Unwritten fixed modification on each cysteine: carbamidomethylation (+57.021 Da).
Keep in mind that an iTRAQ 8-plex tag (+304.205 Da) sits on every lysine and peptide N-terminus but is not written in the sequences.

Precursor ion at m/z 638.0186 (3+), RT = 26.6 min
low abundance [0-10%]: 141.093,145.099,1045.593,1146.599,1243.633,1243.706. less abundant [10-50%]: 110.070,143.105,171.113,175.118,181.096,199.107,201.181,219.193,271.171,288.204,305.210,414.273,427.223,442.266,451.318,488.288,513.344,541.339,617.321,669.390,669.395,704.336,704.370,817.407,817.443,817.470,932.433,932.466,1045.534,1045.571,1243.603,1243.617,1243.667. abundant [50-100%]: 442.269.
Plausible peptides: {"HVQPTLDLSEAELR": 0.99}
Modifications: only the fixed ones
Chemical formula: C76[13C]7H138N23[15N]O27
Share of listed intensity explained: 67%
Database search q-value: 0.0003
Measured neutral mass: 1911.034 Da
Order not fixed by the main ion series: A11-E12
Fragment ions: 442.27 -> b1, 817.44 -> y7, 541.34 -> b2, 932.47 -> y8, 414.27 -> a1, 1243.67 -> y11, 704.37 -> y6, 288.20 -> y2, 110.07 -> imm H, 669.40 -> b3, 175.12 -> y1, 488.29 -> y4, 305.21 -> cleaved tag, 513.34 -> a2, 1045.53 -> y9, 171.11 -> internal PT-CO, 271.17 -> b2++, 617.32 -> y5, 181.10 -> internal PT-H2O, 199.11 -> internal PT, 1146.60 -> y10

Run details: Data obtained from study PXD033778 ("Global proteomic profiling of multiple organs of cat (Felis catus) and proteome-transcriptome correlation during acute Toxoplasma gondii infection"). The sample was sourced from Felis catus. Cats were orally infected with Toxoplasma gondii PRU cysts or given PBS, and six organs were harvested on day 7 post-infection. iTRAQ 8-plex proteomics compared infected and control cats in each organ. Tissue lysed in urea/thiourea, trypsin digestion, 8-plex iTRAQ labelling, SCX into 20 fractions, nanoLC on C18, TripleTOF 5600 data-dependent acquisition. Recorded for this sample: time: 7 days post-infection. Enzymatic digestion was performed using trypsin. Data were collected on TripleTOF 5600.